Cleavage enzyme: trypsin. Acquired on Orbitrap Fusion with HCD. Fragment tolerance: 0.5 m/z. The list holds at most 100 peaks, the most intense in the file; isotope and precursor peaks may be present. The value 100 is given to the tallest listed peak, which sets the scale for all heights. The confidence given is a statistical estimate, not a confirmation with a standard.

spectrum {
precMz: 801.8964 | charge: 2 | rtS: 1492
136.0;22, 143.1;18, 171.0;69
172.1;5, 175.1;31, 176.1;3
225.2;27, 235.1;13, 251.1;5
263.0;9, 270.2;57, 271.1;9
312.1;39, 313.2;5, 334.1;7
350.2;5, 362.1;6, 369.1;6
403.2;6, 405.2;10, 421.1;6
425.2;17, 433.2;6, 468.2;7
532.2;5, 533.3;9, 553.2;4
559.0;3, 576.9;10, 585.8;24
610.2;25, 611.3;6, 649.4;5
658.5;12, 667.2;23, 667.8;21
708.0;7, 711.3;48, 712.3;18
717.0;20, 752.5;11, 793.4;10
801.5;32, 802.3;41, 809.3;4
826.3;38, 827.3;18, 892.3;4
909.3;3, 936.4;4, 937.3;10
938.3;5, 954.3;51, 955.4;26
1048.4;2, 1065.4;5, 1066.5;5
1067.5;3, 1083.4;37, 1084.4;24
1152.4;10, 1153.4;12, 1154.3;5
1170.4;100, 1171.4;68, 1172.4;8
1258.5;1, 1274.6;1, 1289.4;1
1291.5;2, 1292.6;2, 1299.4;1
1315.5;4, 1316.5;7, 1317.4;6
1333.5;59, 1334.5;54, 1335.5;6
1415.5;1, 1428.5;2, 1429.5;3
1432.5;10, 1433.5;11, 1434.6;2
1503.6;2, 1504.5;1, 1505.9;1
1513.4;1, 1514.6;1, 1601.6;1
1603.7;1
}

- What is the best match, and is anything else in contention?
  VAVYSEQDTGQIHR (confidence 99%)

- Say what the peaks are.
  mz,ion
1170.4,y10
171.0,b2
1171.4,y10 isotope
1333.5,y11
270.2,b3
1334.5,y11 isotope
954.3,y8
711.3,y6
312.1,y2
826.3,y7
1083.4,y9
175.1,y1
955.4,y8 isotope
610.2,y5
585.8,y10^2+
1084.4,y9 isotope
667.2,y11^2+
136.0,imm Y
717.0,y12^2+
827.3,y7 isotope
143.1,a2
712.3,y6 isotope
425.2,y3
1153.4,y10-17
1433.5,y12 isotope
752.5,y13^2+
1432.5,y12
937.3,y8-17
1152.4,y10-18
405.2,a4
533.3,y9-18^2+
1316.5,y11-17
611.3,y5 isotope
433.2,b4
1317.4,y11-17 isotope
1154.3,y10-17 isotope
1066.5,y9-17
938.3,y8-17 isotope
649.4,b6
1065.4,y9-18
553.2,y4
1315.5,y11-18
936.4,y8-18
809.3,y7-17
892.3,b8
1067.5,y9-17 isotope
1428.5,b13
1291.5,b12
1503.6,y13
1415.5,y12-17
1504.5,y13 isotope

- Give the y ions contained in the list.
  y1, y2, y3, y4, y5, y6, y7, y8, y9, y10, y11, y12 and y13.

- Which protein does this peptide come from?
  Pyruvate carboxylase (LOC108715122, A0A1L8GCZ4), residues 64 to 77.

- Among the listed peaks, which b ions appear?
  b2, b3, b4, b6, b8, b12 and b13.

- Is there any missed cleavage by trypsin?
  Zero.